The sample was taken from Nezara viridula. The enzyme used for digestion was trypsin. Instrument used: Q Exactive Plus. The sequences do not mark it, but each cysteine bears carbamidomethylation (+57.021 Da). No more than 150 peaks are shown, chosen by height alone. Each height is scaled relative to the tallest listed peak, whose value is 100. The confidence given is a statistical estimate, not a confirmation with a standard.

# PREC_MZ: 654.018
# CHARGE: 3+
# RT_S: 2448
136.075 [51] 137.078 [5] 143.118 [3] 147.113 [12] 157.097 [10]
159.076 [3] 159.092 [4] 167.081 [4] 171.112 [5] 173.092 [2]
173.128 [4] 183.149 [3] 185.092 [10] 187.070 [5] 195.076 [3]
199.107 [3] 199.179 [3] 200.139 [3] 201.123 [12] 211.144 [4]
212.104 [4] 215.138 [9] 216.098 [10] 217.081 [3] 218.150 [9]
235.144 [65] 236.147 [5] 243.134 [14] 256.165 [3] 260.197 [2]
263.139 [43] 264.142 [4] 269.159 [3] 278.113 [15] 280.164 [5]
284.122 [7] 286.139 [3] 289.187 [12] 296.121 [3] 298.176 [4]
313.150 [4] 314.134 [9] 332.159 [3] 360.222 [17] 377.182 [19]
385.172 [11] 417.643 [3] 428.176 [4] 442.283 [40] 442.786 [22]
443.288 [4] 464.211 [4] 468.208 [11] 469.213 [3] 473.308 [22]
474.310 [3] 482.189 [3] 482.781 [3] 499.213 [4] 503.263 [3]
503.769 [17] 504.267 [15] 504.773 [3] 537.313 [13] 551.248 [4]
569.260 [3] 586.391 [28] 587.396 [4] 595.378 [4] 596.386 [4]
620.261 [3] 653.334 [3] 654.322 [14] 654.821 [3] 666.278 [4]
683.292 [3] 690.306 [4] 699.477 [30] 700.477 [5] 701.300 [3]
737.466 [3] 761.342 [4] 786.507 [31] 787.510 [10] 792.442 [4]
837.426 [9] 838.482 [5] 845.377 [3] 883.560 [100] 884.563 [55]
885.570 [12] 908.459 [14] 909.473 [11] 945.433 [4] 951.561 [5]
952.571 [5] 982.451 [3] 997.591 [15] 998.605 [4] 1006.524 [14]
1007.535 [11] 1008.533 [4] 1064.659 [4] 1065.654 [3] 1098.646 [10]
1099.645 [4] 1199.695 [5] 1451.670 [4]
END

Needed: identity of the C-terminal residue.
The residue is lysine (K).

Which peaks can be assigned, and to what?
147.113 (y1 +K), 218.150 (y2 +A), 289.187 (y3 +A), 360.222 (y4 +A), 473.308 (y5 +L), 586.391 (y6 +I), 699.477 (y7 +L), 786.507 (y8 +S), 883.560 (y9 +P), 442.283 (y9 2+), 997.591 (y10 +N), 1098.646 (y11 +T), 1199.695 (y12 +T), 792.442 (y16 2+), 263.139 (b2 +VY), 377.182 (b3 +N), 690.306 (b6 +PTD), 761.342 (b7 +A), 200.139 (y2-H2O), 201.123 (y2-NH3), 845.377 (b8-NH3), 945.433 (b9-H2O), 235.144 (a2), 157.097 (int PS-CO), 159.076 (int DA-CO), 167.081 (int PS-H2O), 171.112 (int PT-CO), 173.092 (int AT), 185.092 (int PS), 187.070 (int DA), 199.107 (int PT), 212.104 (int NP), 216.098 (int TN), 217.081 (int TD), 256.165 (int LAA), 278.113 (int YN), 280.164 (int PSL-H2O), 296.121 (int PTD-H2O), 298.176 (int PSL), 313.150 (int NPT), 314.134 (int PTD), 385.172 (int PTDA), 428.176 (int NPTD), 595.378 (int PSLILA), 136.075 (imm. Y), 137.078 (imm. Y isotope), 236.147 (a2 isotope), 264.142 (b2 isotope), 442.786 (y9 2+ isotope), 443.288 (y9 2+ 2nd isotope), 474.310 (y5 isotope), 587.396 (y6 isotope), 700.477 (y7 isotope), 787.510 (y8 isotope), 884.563 (y9 isotope), 885.570 (y9 2nd isotope), 1099.645 (y11 isotope)

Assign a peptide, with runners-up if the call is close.
VYNPTDATTNPSLILAAAK, 99%

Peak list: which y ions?
y1, y2, y3, y4, y5, y6, y7, y8, y9, y10, y11, y12 and y16.